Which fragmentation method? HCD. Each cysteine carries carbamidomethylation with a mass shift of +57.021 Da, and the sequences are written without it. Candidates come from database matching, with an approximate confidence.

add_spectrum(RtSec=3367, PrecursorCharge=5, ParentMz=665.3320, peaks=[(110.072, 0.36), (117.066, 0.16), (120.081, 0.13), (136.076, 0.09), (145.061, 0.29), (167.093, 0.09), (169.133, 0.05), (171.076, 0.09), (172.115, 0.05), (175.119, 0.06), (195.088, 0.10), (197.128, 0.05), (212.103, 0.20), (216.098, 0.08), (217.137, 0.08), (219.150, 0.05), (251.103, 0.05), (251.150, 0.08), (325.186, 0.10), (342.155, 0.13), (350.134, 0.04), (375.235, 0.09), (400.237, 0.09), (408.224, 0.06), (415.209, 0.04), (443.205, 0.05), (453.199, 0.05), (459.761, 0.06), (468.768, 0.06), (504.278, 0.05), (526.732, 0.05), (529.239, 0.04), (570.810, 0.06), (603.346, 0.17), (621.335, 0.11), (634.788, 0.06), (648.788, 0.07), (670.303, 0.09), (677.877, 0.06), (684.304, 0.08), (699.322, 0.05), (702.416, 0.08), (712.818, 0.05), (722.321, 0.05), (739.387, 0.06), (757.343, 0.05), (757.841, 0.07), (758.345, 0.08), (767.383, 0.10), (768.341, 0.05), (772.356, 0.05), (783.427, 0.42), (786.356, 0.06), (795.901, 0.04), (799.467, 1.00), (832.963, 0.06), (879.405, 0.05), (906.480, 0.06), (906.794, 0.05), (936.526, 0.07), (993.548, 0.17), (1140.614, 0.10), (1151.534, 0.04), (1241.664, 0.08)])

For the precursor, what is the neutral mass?
3321.624 Da, the result of (m/z minus 1.00728) times 5.

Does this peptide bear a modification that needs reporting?
No.

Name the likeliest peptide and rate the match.
SGADYLHLDVMDGHFVPNITFGHPVVESLR (very strong)

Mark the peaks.
110.07 (Imm-H); 117.07 (a2); 120.08 (Imm-F); 136.08 (Imm-Y); 145.06 (b2); 167.09 (internal-GH-CO); 169.13 (internal-VP-CO); 175.12 (y1); 195.09 (internal-GH); 197.13 (internal-VP); 212.10 (internal-PN); 216.10 (b3); 251.15 (internal-LH); 325.19 (internal-PNI); 342.16 (internal-GHF); 350.13 (internal-ADY); 375.24 (y3); 400.24 (y7^2+); 443.21 (internal-TFGH); 459.76 (y8-H2O^2+); 468.77 (y8^2+); 504.28 (y4); 529.24 (internal-DYLH); 570.81 (y10^2+); 603.35 (y5); 621.34 (y11^2+); 677.88 (y12^2+); 702.42 (y6); 783.43 (y14^2+); 799.47 (y7); 832.96 (y15^2+); 879.41 (b16^2+); 936.53 (y8); 993.55 (y9); 1140.61 (y10); 1241.66 (y11)

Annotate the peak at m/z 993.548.
mz=993.548; ion=y9; description=the last 9 residues (GHPVVESLR), charge 1+

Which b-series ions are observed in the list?
b2, b3 and b16.

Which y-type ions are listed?
y1, y3, y4, y5, y6, y7, y8, y9, y10, y11, y12, y14 and y15.

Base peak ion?
At m/z 799.467: y7, corresponding to the last 7 residues (PVVESLR), charge 1+.